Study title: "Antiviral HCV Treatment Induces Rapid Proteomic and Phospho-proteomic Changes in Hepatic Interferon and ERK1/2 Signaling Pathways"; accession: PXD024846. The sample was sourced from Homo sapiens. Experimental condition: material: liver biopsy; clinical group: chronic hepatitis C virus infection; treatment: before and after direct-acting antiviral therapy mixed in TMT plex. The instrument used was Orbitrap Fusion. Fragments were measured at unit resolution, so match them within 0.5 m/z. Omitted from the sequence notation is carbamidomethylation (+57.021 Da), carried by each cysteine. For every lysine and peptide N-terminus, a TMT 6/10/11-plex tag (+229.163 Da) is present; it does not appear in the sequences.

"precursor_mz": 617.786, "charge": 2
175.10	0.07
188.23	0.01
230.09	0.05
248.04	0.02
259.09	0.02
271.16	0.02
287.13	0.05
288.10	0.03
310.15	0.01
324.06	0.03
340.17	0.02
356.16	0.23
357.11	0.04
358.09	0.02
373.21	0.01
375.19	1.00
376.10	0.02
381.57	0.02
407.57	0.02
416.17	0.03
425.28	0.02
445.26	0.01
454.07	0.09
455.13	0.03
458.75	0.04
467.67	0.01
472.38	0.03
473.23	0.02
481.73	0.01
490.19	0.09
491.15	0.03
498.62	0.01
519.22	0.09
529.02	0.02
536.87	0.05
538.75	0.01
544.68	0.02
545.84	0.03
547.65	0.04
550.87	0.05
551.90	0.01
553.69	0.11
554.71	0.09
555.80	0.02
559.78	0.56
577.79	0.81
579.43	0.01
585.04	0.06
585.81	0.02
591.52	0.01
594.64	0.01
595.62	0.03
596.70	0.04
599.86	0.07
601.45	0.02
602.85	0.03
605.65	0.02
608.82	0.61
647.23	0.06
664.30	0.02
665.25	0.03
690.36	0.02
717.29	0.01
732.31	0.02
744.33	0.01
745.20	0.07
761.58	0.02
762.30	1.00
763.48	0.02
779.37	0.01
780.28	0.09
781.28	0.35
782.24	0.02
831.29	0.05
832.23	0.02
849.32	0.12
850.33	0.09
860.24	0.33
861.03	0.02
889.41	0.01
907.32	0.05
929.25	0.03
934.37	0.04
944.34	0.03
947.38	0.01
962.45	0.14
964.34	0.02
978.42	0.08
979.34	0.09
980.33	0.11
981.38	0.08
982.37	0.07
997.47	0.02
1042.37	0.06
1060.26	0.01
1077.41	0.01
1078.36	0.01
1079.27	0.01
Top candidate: GS(ph)YQDSLR - firm
Stretches of unproven order: Y3-Q4
Marked peaks: y1 at 175.10 | a1 at 259.09 | y2-17 at 271.16 | b1 at 287.13 | y2 at 288.10 | b2-98 at 356.16 | y3 at 375.19 | y3 M+1 at 376.10 | b2 at 454.07 | b2 M+1 at 455.13 | y4 at 490.19 | y4 M+1 at 491.15 | b3-98 at 519.22 | precursor-18^2+ at 608.82 | b4-98 at 647.23 | b4 at 745.20 | b5-98 at 762.30 | b5-98 M+1 at 763.48 | y6 at 781.28 | y6 M+1 at 782.24 | b6-98 at 849.32 | b5 at 860.24 | b6-18 at 929.25 | b7-98 at 962.45 | b7-18 at 1042.37